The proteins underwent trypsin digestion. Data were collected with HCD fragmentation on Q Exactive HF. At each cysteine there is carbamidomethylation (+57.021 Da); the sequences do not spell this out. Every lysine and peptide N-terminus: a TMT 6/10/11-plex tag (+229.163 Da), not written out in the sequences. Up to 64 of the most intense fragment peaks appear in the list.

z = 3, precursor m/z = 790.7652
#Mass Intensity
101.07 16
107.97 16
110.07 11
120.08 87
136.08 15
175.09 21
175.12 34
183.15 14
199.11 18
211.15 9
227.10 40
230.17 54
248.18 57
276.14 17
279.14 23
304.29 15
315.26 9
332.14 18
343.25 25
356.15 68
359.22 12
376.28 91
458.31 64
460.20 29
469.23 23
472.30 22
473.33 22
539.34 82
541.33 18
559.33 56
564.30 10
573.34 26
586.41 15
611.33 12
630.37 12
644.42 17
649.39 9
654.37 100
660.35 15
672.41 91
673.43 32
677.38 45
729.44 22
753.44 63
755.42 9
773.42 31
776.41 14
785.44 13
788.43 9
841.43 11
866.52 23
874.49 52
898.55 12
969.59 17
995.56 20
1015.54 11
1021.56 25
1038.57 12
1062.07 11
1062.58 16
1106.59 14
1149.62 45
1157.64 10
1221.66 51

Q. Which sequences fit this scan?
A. EISLW[Oxidation]FQPEELVDYK - 0.90

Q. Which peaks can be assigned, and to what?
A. 101.07: immonium Q, 120.08: immonium F, 136.08: immonium Y, 199.11: PE-CO internal, 227.10: PE internal, 230.17: cleaved tag, 276.14: FQ internal, 356.15: PEE internal, 359.22: b1, 376.28: y1, 469.23: PEEL internal, 472.30: b2, 539.34: y2, 559.33: b3, 611.33: y8²⁺, 644.42: a4, 654.37: y3, 672.41: b4, 753.44: y4, 866.52: y5, 874.49: b5, 995.56: y6, 1021.56: b6, 1106.59: y7-H2O, 1149.62: b7, 1221.66: y8

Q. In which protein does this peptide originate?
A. Nucleoside diphosphate kinase A (Nme1, Q05982), residues 129 to 143.

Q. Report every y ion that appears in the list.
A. y1, y2, y3, y4, y5, y6 and y8.

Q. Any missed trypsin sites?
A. None.

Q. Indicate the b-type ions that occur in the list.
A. b1, b2, b3, b4, b5, b6 and b7.